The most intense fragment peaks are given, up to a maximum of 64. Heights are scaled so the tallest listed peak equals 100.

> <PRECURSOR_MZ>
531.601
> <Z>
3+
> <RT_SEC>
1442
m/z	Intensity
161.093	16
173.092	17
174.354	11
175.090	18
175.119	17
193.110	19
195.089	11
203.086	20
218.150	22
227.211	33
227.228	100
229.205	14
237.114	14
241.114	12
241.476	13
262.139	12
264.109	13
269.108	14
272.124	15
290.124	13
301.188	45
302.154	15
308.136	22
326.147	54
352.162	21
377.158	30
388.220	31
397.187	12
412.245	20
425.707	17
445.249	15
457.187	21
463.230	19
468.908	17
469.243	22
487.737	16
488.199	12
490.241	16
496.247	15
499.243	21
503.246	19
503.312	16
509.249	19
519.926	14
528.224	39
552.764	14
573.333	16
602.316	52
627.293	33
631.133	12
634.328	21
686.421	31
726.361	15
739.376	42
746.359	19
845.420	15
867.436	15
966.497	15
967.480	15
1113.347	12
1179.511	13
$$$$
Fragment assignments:
161.093 → a2
301.188 → y3
302.154 → internal-MAV
308.136 → b3-H2O
326.147 → b3
352.162 → internal-HVD
388.220 → y4
425.707 → y8-NH3++
457.187 → b4
468.908 → y13+++
469.243 → y13+++ isotope
496.247 → b9++
503.246 → y5
528.224 → b5
602.316 → y6
627.293 → b6
634.328 → y12++
726.361 → b7
739.376 → y7
867.436 → y8
966.497 → y9
Top hit: STHMAVVQHVDSPGK
How sure: almost certain, 99%
Mods: none; Formula: C67H109N21O22S; Calculated mass: 1591.7777 Da; Matched intensity: 42%; Cleavage: one end was not made by the enzyme; Residues whose order the peaks leave open: S1-T2, P13-K15

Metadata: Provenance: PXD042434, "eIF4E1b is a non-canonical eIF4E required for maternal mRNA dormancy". The analysed material came from Danio rerio. The protein sample was treated with trypsin for digestion. The experiment used HCD for fragmentation.